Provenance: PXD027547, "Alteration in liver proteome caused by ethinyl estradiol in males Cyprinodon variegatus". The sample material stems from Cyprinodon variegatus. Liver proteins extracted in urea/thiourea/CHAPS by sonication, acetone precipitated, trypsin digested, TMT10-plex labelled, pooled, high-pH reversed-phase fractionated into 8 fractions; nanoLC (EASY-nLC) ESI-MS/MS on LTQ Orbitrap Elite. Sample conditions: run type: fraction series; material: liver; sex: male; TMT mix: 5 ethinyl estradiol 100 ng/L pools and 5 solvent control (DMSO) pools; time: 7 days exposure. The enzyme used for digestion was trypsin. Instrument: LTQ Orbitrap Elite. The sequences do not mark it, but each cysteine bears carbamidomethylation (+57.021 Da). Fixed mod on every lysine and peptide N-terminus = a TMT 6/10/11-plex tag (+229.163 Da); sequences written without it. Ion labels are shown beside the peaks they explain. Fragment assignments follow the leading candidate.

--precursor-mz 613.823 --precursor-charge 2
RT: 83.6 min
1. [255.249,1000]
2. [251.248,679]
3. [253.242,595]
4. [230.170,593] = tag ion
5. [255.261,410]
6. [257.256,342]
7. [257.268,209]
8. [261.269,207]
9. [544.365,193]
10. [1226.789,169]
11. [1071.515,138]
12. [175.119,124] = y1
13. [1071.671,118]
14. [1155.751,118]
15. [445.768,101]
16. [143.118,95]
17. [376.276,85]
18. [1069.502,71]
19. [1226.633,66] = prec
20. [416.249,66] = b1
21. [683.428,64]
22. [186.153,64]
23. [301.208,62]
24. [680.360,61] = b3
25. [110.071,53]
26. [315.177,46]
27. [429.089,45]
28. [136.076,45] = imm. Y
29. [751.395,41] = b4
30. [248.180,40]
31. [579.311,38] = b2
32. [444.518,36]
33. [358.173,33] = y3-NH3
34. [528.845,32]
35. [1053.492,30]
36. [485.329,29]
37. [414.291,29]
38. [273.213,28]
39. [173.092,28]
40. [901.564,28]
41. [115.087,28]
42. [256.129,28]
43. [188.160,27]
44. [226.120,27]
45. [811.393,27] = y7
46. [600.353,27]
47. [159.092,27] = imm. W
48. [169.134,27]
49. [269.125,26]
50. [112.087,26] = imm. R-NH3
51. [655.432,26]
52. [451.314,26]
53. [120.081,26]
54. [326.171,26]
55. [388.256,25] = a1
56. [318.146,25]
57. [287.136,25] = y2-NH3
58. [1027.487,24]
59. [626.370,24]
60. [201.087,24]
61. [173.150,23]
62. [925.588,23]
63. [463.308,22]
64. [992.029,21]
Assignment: WYTATAER - highly likely
Formula: C53[13C]4H84N13[15N]O16; Monoisotopic mass: 1225.6294 Da; Cleavages seen: 5 of 7; From protein: Adaptor related protein complex 1 subunit sigma 1 (A0A3Q2CUK9); Position in protein: 18-25; Protein's organism: Cyprinodon variegatus; Observed mass: 1225.631 Da; Residues whose order the peaks leave open: T5-E7